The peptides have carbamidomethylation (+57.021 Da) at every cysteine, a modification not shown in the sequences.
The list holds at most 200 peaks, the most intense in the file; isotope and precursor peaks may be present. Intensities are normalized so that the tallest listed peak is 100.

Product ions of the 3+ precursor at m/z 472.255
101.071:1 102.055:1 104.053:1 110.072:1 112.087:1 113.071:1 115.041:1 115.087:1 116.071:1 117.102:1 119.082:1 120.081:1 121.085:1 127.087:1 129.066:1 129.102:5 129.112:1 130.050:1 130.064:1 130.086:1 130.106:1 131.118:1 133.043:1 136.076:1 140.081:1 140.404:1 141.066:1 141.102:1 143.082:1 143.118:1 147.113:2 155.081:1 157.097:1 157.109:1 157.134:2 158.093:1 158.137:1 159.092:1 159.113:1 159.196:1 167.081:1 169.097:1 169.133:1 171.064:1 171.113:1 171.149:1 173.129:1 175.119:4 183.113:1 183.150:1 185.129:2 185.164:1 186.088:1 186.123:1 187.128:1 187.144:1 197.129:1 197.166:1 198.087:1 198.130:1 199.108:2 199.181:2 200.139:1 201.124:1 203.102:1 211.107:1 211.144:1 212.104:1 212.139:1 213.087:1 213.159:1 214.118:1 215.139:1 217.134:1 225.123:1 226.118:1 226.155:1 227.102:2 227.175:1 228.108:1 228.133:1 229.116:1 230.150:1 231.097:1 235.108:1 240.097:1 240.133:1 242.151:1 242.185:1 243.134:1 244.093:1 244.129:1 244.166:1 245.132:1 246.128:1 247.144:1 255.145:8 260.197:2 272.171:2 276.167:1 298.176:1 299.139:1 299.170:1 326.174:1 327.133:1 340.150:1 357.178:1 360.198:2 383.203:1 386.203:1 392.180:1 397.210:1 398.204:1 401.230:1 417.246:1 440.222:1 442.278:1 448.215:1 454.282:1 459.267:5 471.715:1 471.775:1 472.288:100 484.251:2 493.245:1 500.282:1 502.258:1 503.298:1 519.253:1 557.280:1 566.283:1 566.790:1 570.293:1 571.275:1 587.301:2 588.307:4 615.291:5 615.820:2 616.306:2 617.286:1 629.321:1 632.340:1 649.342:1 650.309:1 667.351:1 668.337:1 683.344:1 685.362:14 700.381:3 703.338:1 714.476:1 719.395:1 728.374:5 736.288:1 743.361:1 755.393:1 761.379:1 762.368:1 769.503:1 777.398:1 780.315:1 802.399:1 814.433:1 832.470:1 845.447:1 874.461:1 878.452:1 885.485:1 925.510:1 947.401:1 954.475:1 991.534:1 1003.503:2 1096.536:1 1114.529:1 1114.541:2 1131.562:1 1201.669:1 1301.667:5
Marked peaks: 129.102 is y1-H2O; 1301.667 is y11; 1114.541 is y9-NH3; 157.134 is a2; 615.820 is y10 2+; 147.113 is y1; 185.129 is b2; 1003.503 is y8; 557.280 is y9-H2O 2+; 874.461 is y7; 130.086 is y1-NH3; 761.379 is y6; 566.283 is y9 2+; 112.087 is imm R-NH3; 632.340 is y5; 503.298 is y4; 101.071 is imm Q; 102.055 is imm E; 493.245 is y8-H2O 2+; 502.258 is y8 2+; 743.361 is y6-H2O; 129.112 is imm R; 158.137 is a2 13C; 1131.562 is y9
First choice: IAVQELEEAREK (confidence 0.99)
Mods: none
Chemical formula: C60H103N17O22
Share of listed intensity explained: 13%
Cleavages seen: 9 of 11
Observed mass: 1413.743 Da
Order not shown by the fragments: A9-E11

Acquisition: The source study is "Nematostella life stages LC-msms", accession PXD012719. Source organism: Nematostella vectensis. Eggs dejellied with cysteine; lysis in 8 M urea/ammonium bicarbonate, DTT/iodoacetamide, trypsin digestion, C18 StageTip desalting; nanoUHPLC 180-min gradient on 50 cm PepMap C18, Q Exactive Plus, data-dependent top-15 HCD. Proteolysis: trypsin. The software merged each recognised isotope cluster into one peak at charge 1.